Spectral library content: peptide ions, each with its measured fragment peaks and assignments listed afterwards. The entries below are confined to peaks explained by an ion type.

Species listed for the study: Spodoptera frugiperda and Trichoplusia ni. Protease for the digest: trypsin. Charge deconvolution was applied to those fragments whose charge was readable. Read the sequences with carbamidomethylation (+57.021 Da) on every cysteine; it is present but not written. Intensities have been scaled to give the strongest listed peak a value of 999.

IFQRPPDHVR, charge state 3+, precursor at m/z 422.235
110.072 367 immonium H
112.087 85 immonium R-NH3
120.081 767 immonium F
157.108 59 y1-H2O
158.092 52 y1-NH3
175.119 522 y1
233.165 242 a2
237.135 50 internal HV
274.187 49 y2
276.134 82 internal FQ
285.167 121 internal QR
310.140 42 internal PPD
394.221 53 y3-NH3
411.246 717 y3
432.236 178 internal FQR
493.768 78 y8-H2O 2+
526.274 36 y4
546.271 41 internal PPDHV
567.302 51 y9-H2O 2+
623.328 85 y5
702.368 36 y6-H2O
703.356 64 y6-NH3
720.378 679 y6
859.453 68 y7-NH3
876.480 92 y7
987.517 169 y8-NH3
1004.539 481 y8
1134.586 108 y9-NH3
1151.607 999 y9
Confidence: secure, 99%

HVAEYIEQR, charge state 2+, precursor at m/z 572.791
110.071 999 immonium H
112.087 28 immonium R-NH3
136.076 88 immonium Y
158.092 62 y1-NH3
171.112 26 internal VA
175.119 310 y1
201.086 31 internal AE
209.139 979 a2
215.139 167 internal IE-CO
237.134 391 b2
243.133 54 internal IE
286.150 55 y2-NH3
290.161 117 b3-H2O
300.155 21 internal VAE
303.177 226 y2
364.150 72 internal AEY
432.219 24 y3
437.209 23 b4
545.303 25 y4
708.367 106 y5
837.407 62 y6
908.445 551 y7
1007.513 180 y8
1144.567 38 parent
Confidence: secure, 99%

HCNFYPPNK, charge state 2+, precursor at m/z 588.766
110.072 999 immonium H
120.081 103 immonium F
129.102 619 y1-H2O
130.086 230 y1-NH3
136.076 309 immonium Y
147.113 320 y1
261.155 80 y2
298.097 176 b2
358.209 177 y3
412.137 70 b3
422.151 87 internal CNF
438.238 53 y4-NH3
455.262 414 y4
531.212 64 a4
559.207 227 b4
694.274 78 a5
722.267 190 b5
Confidence: secure, 99%